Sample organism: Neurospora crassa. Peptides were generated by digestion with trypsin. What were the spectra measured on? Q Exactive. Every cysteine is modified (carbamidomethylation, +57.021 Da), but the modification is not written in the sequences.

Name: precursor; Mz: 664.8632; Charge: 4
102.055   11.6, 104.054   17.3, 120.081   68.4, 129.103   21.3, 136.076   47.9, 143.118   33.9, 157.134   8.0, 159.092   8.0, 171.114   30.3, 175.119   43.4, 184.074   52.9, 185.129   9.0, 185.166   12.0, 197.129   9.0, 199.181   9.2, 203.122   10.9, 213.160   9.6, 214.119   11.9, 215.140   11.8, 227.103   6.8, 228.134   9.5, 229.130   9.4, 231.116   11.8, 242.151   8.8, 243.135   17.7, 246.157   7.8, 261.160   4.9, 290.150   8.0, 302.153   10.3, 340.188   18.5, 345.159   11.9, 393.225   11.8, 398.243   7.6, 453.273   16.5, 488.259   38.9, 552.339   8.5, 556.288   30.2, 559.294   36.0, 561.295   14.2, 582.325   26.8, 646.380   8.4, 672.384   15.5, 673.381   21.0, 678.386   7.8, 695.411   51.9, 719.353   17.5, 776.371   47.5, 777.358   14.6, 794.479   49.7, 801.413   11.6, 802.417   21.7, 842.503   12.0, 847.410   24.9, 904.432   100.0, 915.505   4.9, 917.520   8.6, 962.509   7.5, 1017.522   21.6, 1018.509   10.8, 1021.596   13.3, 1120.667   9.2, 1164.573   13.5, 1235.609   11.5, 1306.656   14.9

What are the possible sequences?
KNPEILVLGGVMVAAFIGAGYYFAR
ID confidence: confident

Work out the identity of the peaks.
175.12 is y1; 246.16 is y2; 393.23 is y3; 556.29 is y4; 719.35 is y5; 776.37 is y6; 847.41 is y7; 904.43 is y8; 1017.52 is y9; 1164.57 is y10; 1235.61 is y11; 1306.66 is y12; 582.33 is b5; 695.41 is b6; 794.48 is b7; 1021.60 is b10; 1120.67 is b11; 229.13 is y2-17; 678.39 is b6-17; 143.12 is int LG-28; 171.11 is int LG; 185.17 is int LV-28; 203.12 is int VM-28; 213.16 is int LV; 214.12 is int GGV; 215.14 is int EI-28; 227.10 is int PE; 228.13 is int LGG; 231.12 is int VM; 242.15 is int VAA; 243.14 is int EI; 261.16 is int FI; 290.15 is int AAF; 302.15 is int MVA; 340.19 is int PEI; 345.16 is int GGVM; 453.27 is int PEIL; 552.34 is int PEILV; 102.06 is imm E; 104.05 is imm M; 120.08 is imm F; 136.08 is imm Y

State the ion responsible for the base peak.
Assignment for m/z 904.432: y8, i.e. the last 8 residues (GAGYYFAR), charge 1+.